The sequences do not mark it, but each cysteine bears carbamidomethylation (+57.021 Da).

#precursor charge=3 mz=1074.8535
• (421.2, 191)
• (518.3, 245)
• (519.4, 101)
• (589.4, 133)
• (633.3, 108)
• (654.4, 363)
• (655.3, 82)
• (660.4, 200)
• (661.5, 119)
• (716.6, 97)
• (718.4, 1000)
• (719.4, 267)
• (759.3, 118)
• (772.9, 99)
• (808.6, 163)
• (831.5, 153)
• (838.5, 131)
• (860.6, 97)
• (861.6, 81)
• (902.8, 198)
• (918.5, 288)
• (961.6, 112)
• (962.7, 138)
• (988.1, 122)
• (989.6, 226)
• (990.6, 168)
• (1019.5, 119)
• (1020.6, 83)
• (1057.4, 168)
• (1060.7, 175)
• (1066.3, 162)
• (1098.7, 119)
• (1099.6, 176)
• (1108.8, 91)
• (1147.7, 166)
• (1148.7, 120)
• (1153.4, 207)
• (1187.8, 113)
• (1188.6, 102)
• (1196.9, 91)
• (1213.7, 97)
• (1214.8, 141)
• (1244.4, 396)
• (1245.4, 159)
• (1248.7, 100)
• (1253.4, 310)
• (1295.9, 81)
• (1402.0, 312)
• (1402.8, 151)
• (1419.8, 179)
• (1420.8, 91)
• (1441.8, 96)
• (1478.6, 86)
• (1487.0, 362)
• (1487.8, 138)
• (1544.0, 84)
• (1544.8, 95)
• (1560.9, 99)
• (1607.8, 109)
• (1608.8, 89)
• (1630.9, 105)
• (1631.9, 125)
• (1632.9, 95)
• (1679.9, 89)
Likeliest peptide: HLGLPDSVTVCHDIAGMGNTSAASIPIAM(+15.99)DR [confident, 99%]
Modifications: oxidation on M29
Elemental formula: C134H220N40O46S3
Precursor mass error: +3.7 ppm
Intensity explained: 64%
Backbone bonds with an ion: 16 of 30
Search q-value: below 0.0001
Precursor neutral mass: 3221.539 Da
Residues whose order the peaks leave open: H1-L2, G3-L4, S7-V10, C11-D13, G16-M17, G18-N19, P26-R31
Fragment ions: y6 at 718.4, b25-H2O(2+) at 1244.4, y29(2+) at 1487.0, y27(2+) at 1402.0, b25(2+) at 1253.4, y8 at 918.5, y6 isotope at 719.4, b5 at 518.3, y9 at 989.6, b23(2+) at 1153.4, b17(2+) or y26(3+) at 902.8, b4 at 421.2, y14 at 1419.8, y10 at 1060.7, y9 isotope at 990.6, y11 at 1147.7, b15(2+) at 808.6, y7 at 831.5, b19(2+) at 988.1, y11 isotope at 1148.7, b10 at 1019.5, b24-H2O(2+) at 1187.8, y16 at 1607.8, b6 at 633.3, b5 isotope at 519.4, y12 at 1248.7, b14(2+) at 772.9, b13(2+) at 716.6, b14 at 1544.8, y14 isotope at 1420.8, b22-H2O(2+) at 1108.8, b24(2+) at 1196.9, y16 isotope at 1608.8, b10 isotope at 1020.6, y25(2+) at 1295.9

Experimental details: This one is from Cutibacterium granulosum DSM 20700. Proteins were cut into peptides with trypsin. The instrument in this experiment was Orbitrap Fusion Lumos; ions were fragmented by CID. Expect fragment mass errors of up to 0.5 m/z.